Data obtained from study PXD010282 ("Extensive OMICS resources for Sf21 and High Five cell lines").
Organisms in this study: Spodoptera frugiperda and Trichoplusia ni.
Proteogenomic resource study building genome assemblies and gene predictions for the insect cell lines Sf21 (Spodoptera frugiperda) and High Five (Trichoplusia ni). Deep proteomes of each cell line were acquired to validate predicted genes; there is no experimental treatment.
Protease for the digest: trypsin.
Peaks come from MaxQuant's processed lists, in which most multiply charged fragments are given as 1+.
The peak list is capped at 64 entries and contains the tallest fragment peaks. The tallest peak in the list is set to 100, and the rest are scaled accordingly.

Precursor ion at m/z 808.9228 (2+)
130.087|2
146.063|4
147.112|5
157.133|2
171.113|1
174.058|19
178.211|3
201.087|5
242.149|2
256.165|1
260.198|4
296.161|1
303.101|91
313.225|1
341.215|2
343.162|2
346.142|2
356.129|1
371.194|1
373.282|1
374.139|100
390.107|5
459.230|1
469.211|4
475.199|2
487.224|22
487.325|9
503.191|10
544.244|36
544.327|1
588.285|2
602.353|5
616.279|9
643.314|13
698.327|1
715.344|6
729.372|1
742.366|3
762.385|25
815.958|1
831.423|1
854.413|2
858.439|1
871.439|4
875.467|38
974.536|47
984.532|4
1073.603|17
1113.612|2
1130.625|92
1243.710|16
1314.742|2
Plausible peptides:
- (ac)-MEAIGVVLC(cam)DNLIK (confidence 0.99)
Formula: C70H121N17O22S2 | Calculated mass: 1615.8314 Da | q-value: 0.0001 | Source protein: Protein hook (LOC113496462, A0A7E5VTM7) | Location: 1-14 | Protein's organism: Trichoplusia ni
Labelled peaks:
130.087|2 [y1-NH3]
146.063|4 [a1]
147.112|5 [y1]
157.133|2 [n/a]
171.113|1 [int(IG)]
174.058|19 [b1]
178.211|3 [n/a]
201.087|5 [int(EA)]
242.149|2 [int(AIG)]
256.165|1 [int(GVV)]
260.198|4 [y2]
296.161|1 [n/a]
303.101|91 [b2]
313.225|1 [n/a]
341.215|2 [n/a]
343.162|2 [int(DNL)]
346.142|2 [a3]
356.129|1 [b3-H2O]
371.194|1 [int(EAIG)]
373.282|1 [y3]
374.139|100 [b3]
390.107|5 [int(C(cam)DN)]
459.230|1 [a4]
469.211|4 [b4-H2O]
475.199|2 [n/a]
487.224|22 [b4]
487.325|9 [y4]
503.191|10 [int(LC(cam)DN)]
544.244|36 [b5]
544.327|1 [n/a]
588.285|2 [n/a]
602.353|5 [y5]
616.279|9 [n/a]
643.314|13 [b6]
698.327|1 [n/a]
715.344|6 [n/a]
729.372|1 [n/a]
742.366|3 [n/a]
762.385|25 [y6]
815.958|1 [n/a]
831.423|1 [n/a]
854.413|2 [n/a]
858.439|1 [y7-NH3]
871.439|4 [n/a]
875.467|38 [y7]
974.536|47 [y8]
984.532|4 [n/a]
1073.603|17 [y9]
1113.612|2 [n/a]
1130.625|92 [y10]
1243.710|16 [y11]
1314.742|2 [y12]